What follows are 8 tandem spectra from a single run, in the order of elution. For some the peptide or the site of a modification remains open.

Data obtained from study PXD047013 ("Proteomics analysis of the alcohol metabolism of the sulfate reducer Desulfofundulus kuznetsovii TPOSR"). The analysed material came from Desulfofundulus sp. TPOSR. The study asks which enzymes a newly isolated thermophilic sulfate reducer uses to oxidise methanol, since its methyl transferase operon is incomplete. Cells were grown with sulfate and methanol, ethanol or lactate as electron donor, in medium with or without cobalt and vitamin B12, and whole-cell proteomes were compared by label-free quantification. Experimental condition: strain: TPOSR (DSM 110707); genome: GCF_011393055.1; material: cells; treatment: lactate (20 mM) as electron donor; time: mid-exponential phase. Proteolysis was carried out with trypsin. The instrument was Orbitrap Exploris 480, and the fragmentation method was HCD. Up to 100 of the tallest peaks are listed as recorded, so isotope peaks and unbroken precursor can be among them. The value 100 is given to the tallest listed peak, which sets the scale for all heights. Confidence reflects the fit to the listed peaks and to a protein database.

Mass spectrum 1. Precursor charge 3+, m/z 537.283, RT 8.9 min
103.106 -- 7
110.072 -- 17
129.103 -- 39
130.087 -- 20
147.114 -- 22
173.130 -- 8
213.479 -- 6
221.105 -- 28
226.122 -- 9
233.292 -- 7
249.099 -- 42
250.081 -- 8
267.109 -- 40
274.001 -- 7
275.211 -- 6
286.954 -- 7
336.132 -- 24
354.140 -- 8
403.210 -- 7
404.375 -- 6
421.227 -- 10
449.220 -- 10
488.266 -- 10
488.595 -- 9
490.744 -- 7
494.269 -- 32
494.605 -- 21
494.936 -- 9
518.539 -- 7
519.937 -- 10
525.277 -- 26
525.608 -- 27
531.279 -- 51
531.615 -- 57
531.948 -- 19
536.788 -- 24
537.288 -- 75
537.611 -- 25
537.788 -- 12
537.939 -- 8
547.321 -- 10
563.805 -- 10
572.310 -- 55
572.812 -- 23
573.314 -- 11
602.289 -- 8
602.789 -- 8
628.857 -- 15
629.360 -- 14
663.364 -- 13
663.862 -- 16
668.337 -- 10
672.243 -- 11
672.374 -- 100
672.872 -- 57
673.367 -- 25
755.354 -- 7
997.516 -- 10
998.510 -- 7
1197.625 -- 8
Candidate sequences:
#1 EHSLPVREDASNKK (0.90)
Mods: none | Elemental formula: C67H112N22O24 | Monoisotopic mass: 1608.8220 Da | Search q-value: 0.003
Annotation: 110.07 imm H, 129.10 y1-H2O, 130.09 y1-NH3, 147.11 y1, 249.10 b2-H2O, 267.11 b2, 275.21 y2, 336.13 b3-H2O, 354.14 b3, 449.22 b4-H2O, 494.27 y13+++, 494.61 y13+++ isotope, 494.94 y13+++ 2nd isotope, 531.28 parent-H2O+++, 531.62 parent-NH3+++, 531.95 parent-NH3+++ isotope, 547.32 y5, 563.81 y10-NH3++, 572.31 y10++, 572.81 y10++ isotope, 573.31 y10++ 2nd isotope, 602.29 b11-H2O++, 602.79 b11-H2O++ isotope, 628.86 y11++, 629.36 y11++ isotope, 663.36 y12-H2O++, 663.86 y12-NH3++, 668.34 internal-PVREDA, 672.37 y12++, 672.87 y12++ isotope

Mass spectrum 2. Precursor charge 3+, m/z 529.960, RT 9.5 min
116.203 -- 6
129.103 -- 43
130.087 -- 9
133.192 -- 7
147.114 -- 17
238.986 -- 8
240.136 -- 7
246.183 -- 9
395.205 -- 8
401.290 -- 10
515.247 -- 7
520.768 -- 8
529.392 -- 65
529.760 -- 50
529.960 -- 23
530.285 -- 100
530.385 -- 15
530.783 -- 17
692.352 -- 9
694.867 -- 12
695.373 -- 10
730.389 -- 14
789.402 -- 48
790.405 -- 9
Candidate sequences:
#1 KALETQKPTSEEVK (0.90)
Mods: none | Elemental formula: C68H118N18O25 | Monoisotopic mass: 1586.8516 Da | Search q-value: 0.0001
Annotation: 129.10 y1-H2O, 130.09 y1-NH3, 147.11 y1, 246.18 y2, 395.21 y7++, 529.96 parent+++, 692.35 y6, 694.87 y12++, 695.37 y12++ isotope, 730.39 y13++, 789.40 y7, 790.41 y7 isotope

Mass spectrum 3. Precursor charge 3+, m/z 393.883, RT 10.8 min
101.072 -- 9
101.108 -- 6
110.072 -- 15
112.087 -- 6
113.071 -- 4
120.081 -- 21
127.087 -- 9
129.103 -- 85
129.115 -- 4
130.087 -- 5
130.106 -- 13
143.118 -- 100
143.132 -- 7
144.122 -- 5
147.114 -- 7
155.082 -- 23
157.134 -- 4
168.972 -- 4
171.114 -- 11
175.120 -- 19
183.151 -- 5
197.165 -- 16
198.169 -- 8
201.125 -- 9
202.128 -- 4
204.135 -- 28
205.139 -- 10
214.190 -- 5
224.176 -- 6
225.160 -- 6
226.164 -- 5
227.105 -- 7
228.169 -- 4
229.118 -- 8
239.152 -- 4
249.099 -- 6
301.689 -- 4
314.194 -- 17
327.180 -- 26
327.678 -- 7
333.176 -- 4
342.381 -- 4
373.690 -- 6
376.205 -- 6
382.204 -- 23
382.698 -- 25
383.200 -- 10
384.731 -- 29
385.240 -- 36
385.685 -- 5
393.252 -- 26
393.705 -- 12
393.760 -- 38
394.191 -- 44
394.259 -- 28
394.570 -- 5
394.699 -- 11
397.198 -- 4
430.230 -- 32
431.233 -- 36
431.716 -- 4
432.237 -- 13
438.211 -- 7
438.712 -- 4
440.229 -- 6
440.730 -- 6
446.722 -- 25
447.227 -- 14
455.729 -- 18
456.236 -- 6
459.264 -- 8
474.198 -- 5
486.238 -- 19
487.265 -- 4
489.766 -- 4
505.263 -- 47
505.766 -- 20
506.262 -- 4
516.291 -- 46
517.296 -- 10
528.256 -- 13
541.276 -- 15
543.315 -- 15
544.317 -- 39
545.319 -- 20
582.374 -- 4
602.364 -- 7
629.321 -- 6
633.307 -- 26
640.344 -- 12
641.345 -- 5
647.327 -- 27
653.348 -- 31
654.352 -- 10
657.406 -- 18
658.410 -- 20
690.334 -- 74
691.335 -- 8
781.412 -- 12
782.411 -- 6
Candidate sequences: not identified

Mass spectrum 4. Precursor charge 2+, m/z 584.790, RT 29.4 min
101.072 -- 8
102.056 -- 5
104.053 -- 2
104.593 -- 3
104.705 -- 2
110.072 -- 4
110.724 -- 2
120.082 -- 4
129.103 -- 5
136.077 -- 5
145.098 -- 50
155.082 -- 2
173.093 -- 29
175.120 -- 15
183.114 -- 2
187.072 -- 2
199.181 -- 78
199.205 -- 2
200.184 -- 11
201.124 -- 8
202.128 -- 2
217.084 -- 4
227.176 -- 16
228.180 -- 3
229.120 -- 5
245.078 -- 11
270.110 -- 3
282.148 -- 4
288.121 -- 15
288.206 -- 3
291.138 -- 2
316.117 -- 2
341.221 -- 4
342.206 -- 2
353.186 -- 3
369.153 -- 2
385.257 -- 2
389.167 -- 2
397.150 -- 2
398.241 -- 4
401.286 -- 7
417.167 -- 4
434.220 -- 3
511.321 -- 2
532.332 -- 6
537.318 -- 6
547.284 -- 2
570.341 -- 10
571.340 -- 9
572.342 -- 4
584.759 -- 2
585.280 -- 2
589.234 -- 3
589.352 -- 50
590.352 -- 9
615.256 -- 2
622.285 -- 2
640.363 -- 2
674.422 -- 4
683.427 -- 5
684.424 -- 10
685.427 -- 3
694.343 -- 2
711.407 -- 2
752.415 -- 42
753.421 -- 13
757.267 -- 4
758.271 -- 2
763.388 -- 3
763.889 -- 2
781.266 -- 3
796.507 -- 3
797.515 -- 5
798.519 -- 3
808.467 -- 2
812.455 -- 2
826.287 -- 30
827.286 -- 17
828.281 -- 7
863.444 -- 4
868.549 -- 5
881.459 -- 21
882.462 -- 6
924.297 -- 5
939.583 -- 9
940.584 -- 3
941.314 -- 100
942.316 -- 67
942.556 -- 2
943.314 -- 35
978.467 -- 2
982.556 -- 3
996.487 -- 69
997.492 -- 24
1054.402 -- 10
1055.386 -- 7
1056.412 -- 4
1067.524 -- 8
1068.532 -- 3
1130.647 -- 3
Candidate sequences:
#1 TADEYGMLLR (0.99)
Mods: none | Elemental formula: C50H81N13O17S | Monoisotopic mass: 1167.5594 Da | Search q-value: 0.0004
Annotation: 102.06 imm E, 104.05 imm M, 136.08 imm Y, 145.10 a2, 155.08 b2-H2O, 173.09 b2, 175.12 y1, 187.07 internal-AD, 217.08 internal-DE-CO, 245.08 internal-DE, 270.11 b3-H2O, 288.12 b3, 288.21 y2, 316.12 internal-ADE, 389.17 a4, 401.29 y3, 417.17 b4, 532.33 y4, 589.35 y5, 590.35 y5 isotope, 752.42 y6, 753.42 y6 isotope, 863.44 y7-H2O, 881.46 y7, 882.46 y7 isotope, 996.49 y8, 997.49 y8 isotope, 1067.52 y9, 1068.53 y9 isotope
Likely co-fragmented peptide: LLDSGHFAVTAEIGPPK (3+), giving 227.18 b2, 341.22 y3, 342.21 b3, 398.24 y4, 711.41 y7, 812.46 y8, 982.56 y10

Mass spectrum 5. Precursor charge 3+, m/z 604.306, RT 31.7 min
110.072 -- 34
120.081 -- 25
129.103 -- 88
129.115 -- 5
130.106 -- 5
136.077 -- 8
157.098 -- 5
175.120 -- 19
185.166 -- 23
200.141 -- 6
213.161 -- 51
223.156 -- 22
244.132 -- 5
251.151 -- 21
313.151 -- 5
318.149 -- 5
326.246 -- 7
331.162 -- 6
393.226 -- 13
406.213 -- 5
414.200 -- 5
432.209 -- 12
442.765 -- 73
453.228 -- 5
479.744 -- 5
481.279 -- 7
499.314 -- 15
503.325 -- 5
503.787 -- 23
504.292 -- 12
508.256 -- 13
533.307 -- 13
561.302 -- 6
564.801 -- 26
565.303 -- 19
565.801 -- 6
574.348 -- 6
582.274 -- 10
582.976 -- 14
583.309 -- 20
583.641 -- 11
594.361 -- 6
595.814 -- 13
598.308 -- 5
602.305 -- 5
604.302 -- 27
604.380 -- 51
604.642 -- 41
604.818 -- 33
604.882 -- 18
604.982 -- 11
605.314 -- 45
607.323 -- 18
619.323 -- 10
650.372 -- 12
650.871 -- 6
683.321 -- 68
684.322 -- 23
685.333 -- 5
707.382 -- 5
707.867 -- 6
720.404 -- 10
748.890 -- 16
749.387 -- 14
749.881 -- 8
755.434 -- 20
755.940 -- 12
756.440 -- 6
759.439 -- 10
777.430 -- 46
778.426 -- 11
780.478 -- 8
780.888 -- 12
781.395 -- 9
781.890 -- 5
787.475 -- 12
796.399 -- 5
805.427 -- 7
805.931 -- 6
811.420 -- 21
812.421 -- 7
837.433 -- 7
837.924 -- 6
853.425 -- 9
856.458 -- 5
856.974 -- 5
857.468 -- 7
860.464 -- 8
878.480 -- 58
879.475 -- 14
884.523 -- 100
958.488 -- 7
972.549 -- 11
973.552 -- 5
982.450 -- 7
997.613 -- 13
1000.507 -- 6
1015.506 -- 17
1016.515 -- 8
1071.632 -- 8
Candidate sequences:
#1 HLM(+15.99)GIDLGFKTEMFR (0.99)
Mods: oxidation on M3 | Elemental formula: C81H127N21O22S2 | Monoisotopic mass: 1809.8906 Da | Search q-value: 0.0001
Annotation: 110.07 imm H, 120.08 imm F, 129.12 imm R, 175.12 y1, 223.16 a2, 251.15 b2, 318.15 internal-LM(+15.99)G, 406.21 y6++, 453.23 y3, 479.74 y7++, 504.29 b5-CH4SO, 508.26 y8++, 564.80 b10++, 565.30 b10++ isotope, 565.80 b10++ 2nd isotope, 582.27 y4, 582.98 parent-CH4SO+++, 583.31 parent-CH4SO+++ isotope, 583.64 parent-CH4SO+++ 2nd isotope, 598.31 parent-H2O+++, 619.32 b6-CH4SO, 683.32 b6, 684.32 b6 isotope, 748.89 y13-CH4SO++, 749.39 y13-CH4SO++ isotope, 780.89 y13++, 781.40 y13++ isotope, 781.89 y13++ 2nd isotope, 796.40 b7, 805.43 y14-CH4SO++, 805.93 y14-CH4SO++ isotope, 811.42 y6, 812.42 y6 isotope, 837.43 y14++, 853.43 b8, 958.49 y7, 1000.51 b9, 1015.51 y8, 1016.52 y8 isotope

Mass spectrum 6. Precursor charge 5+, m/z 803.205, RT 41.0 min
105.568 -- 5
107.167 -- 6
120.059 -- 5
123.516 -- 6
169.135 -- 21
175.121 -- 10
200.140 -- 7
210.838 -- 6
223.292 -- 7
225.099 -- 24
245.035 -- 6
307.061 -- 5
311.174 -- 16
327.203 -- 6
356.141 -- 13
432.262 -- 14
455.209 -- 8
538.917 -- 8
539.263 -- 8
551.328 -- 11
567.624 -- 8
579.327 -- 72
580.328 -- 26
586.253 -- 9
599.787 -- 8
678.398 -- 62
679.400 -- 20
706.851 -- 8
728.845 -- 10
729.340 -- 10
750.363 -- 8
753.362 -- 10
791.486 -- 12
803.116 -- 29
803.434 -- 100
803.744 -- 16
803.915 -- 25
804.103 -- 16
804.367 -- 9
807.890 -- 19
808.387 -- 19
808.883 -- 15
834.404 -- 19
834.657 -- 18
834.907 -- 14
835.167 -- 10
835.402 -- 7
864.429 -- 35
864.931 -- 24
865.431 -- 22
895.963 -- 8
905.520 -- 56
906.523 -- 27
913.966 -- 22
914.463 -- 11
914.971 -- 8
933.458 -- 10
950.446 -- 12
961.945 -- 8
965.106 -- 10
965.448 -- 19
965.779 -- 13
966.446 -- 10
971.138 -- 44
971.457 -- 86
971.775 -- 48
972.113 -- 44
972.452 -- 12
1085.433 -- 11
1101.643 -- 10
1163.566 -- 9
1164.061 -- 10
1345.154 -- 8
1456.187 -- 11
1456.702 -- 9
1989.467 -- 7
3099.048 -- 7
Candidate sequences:
#1 SHMVMPHGIHATISDLVTQAHVGM(+15.99)DNDPVNLVFSAVR (0.90)
Mods: oxidation on M24 | Elemental formula: C173H275N51O53S3 | Monoisotopic mass: 4010.9553 Da | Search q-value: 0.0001
Annotation: 175.12 y1, 225.10 b2, 311.17 internal-PVN, 327.20 internal-VNL, 356.14 b3, 432.26 y4, 455.21 b4, 538.92 b15+++, 551.33 y10++, 579.33 y5, 580.33 y5 isotope, 586.25 b5, 599.79 b11++, 678.40 y6, 679.40 y6 isotope, 706.85 b13++, 750.36 b14++, 791.49 y7, 807.89 b15++, 808.39 b15++ isotope, 808.88 b15++ 2nd isotope, 864.43 b16++, 864.93 b16++ isotope, 865.43 b16++ 2nd isotope, 905.52 y8, 906.52 y8 isotope, 913.97 b17++, 914.46 b17++ isotope, 914.97 b17++ 2nd isotope, 971.14 b27+++, 1101.64 y10, 1456.19 b27++

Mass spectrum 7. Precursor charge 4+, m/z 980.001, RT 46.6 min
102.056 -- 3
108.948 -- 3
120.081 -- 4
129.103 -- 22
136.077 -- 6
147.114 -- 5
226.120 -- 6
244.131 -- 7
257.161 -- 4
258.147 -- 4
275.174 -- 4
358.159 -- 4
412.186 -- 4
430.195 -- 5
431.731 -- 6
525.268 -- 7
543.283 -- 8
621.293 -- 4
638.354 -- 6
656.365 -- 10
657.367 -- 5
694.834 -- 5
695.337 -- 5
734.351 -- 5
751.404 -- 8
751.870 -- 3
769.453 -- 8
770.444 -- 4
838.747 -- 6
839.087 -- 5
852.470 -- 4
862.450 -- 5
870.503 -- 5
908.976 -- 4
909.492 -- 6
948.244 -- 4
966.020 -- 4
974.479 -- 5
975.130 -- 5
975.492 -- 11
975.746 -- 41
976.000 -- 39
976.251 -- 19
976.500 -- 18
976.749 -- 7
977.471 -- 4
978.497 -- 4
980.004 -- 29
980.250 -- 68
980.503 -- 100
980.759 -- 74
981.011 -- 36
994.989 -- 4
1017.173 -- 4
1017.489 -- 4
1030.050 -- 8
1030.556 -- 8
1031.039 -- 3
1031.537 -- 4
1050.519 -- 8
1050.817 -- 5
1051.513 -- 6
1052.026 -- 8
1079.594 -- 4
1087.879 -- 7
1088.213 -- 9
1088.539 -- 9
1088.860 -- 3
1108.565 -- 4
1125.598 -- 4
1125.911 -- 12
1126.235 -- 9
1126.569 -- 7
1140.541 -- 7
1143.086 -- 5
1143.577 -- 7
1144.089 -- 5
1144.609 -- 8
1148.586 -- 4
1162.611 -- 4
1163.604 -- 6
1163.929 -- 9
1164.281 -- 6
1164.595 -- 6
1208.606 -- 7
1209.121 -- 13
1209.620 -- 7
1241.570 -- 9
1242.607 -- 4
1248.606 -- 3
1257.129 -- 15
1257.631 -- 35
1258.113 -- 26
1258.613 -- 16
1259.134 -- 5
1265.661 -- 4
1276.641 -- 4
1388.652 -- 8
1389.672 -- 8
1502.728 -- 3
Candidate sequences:
#1 EGDKLLLTYQDKPMAILEVEEIFTYDKQEMAQK (0.99)
Mods: none | Elemental formula: C175H278N40O57S2 | Monoisotopic mass: 3915.9526 Da | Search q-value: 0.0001
Annotation: 102.06 a1, 120.08 imm F, 129.10 y1-H2O, 136.08 imm Y, 147.11 y1, 244.13 internal-DK, 257.16 y2-H2O, 258.15 y2-NH3, 275.17 y2, 412.19 b4-H2O, 430.20 b4, 431.73 y7++, 525.27 b5-H2O, 543.28 b5, 621.29 y10++, 638.35 b6-H2O, 656.37 b6, 657.37 b6 isotope, 694.83 y11++, 695.34 y11++ isotope, 734.35 y6, 751.40 b13++, 769.45 b7, 852.47 b8-H2O, 862.45 y7, 870.50 b8, 908.98 b16++, 975.49 parent-H2O++++, 975.75 parent-NH3++++, 976.00 parent-NH3++++ isotope, 976.25 parent-NH3++++ 2nd isotope, 976.50 parent-NH3++++ 3rd isotope, 977.47 y8, 980.00 parent++++, 980.25 parent++++ isotope, 980.50 parent++++ 2nd isotope, 980.76 parent++++ 3rd isotope, 1030.05 b18++, 1030.56 b18++ isotope, 1079.59 b19++, 1087.88 y27+++, 1088.21 y27+++ isotope, 1088.54 y27+++ 2nd isotope, 1140.54 y9, 1143.09 y19++, 1144.61 b10-NH3, 1208.61 b21++, 1241.57 y10, 1248.61 y21-NH3++, 1257.13 y21++, 1257.63 b32+++, 1276.64 b11, 1388.65 y11

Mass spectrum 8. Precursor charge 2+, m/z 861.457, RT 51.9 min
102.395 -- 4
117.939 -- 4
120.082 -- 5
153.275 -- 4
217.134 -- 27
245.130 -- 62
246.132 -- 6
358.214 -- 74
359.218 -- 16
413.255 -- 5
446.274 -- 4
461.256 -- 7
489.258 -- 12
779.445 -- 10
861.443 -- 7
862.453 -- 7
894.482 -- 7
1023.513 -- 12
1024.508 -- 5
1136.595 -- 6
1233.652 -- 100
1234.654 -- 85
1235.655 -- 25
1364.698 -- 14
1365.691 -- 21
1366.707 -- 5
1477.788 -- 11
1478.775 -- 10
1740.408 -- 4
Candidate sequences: unidentified